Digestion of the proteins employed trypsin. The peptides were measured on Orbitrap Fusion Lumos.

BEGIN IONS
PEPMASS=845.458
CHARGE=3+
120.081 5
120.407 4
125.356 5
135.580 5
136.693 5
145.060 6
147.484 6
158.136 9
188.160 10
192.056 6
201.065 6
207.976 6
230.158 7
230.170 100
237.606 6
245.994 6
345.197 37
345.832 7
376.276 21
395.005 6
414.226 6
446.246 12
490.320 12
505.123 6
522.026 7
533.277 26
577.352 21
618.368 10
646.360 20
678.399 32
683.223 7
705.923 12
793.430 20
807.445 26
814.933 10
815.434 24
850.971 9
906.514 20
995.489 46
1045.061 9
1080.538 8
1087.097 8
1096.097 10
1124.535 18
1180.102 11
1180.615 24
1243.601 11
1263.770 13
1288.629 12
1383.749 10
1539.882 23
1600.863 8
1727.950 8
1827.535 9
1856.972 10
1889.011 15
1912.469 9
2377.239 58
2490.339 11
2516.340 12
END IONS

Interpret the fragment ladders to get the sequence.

The 3+ precursor at m/z 845.458 corresponds to a neutral mass of 2533.352 Da.

The y-ion series, read from the C-terminus, with a start of 19.018 (water plus a proton):
y1 376.276: +357.258 = K(+229.16)
y2 490.320: +114.044 = N
y3 577.352: +87.032 = S
y4 678.399: +101.047 = T
y5 807.445: +129.046 = E
y6 906.514: +99.069 = V
y7 1263.770: +357.256 = K(+229.16)
y9 1539.882: +276.112 = a mass that would fit E + F
y 1889.011: +349.129 = a mass that would fit W + Y
Gap between the last y ion and the whole peptide (MH+): 645.35 = a gap, left open

b series | from N-terminus | start H+ (1.007):
b1 345.197: +344.190 = D with the terminal +229.16
b2 446.246: +101.049 = T
b3 533.277: +87.031 = S
b4 646.360: +113.083 = L/I
b5 793.430: +147.070 = F
b7 995.489: +202.059 = a mass that would fit A + M, or C + V, or D + S
b8 1124.535: +129.046 = E
b 1856.972: +732.437 = a gap, left open

The complement of y 1263.770 lies 147.06 from b 1124.535: F

These steps get as far as [TMT6plex]-DTSLF[202.059]EFK[TMT6plex]VETSNK[TMT6plex], leaving the gaps open. Leu and Ile weigh the same, so both are written L.

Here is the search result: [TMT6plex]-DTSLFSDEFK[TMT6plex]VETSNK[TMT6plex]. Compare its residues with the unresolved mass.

SD weighs 202.059, for the gap of 202.059.
The peptide's calculated mass is 2533.352 Da.

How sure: secure, 99%
Fragment ions: 230.170 -> cleaved tag | 995.489 -> b7+ | 345.197 -> b1+ | 678.399 -> y4+ | 807.445 -> y5+ | 533.277 -> b3+ | 1539.882 -> y9+ | 577.352 -> y3+ | 376.276 -> y1+ | 906.514 -> y6+ | 646.360 -> b4+ | 793.430 -> b5+ | 1124.535 -> b8+ | 1889.011 -> y12+ | 1263.770 -> y7+ | 705.923 -> y8++ | 490.320 -> y2+ | 446.246 -> b2+ | 1856.972 -> b12+ | 618.368 -> a4+ | 814.933 -> b10++ | 1045.061 -> y14++ | 120.081 -> imm F